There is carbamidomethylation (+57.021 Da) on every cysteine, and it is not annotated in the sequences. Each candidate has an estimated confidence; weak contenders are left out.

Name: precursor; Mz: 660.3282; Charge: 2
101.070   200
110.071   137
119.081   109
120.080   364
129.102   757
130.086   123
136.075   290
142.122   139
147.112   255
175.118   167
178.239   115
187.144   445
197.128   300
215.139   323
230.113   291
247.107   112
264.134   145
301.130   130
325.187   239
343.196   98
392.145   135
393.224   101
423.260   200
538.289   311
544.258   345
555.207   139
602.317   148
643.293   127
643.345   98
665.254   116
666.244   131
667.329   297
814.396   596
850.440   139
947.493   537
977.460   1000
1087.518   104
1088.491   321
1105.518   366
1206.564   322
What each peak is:
ion	m/z
y1	147.112
y3	423.260
y4	538.289
y5	667.329
y6	814.396
y7	977.460
y8	1105.518
y9	1206.564
b2	215.139
b3	343.196
y1-H2O	129.102
y1-NH3	130.086
y8-NH3	1088.491
y8-H2O^2	544.258
b2-H2O	197.128
b3-H2O	325.187
a2	187.144
int. TQ	230.113
int. FED	392.145
int. YFED	555.207
imm(Q)	101.070
imm(F)	120.080
imm(Y)	136.075
Top candidate: ITQYFEDYLK
Confidence: 0.99
Theoretical neutral mass: 1318.6445 Da
Error: -2.0 ppm
Share of listed intensity explained: 75%
Backbone bonds with an ion: 8 of 9
Observed mass: 1318.642 Da

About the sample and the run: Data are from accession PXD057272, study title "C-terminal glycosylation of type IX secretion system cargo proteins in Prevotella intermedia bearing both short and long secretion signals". The material is from Prevotella intermedia ATCC 25611 = DSM 20706. Sample conditions: strain: ATCC 25611; medium: brain-heart infusion and tryptic soy broth with hemin, vitamin K and cysteine; time: 24 h growth. Proteins were subjected to digestion with trypsin. Fragmentation was carried out by HCD, with Orbitrap Fusion Lumos as the instrument.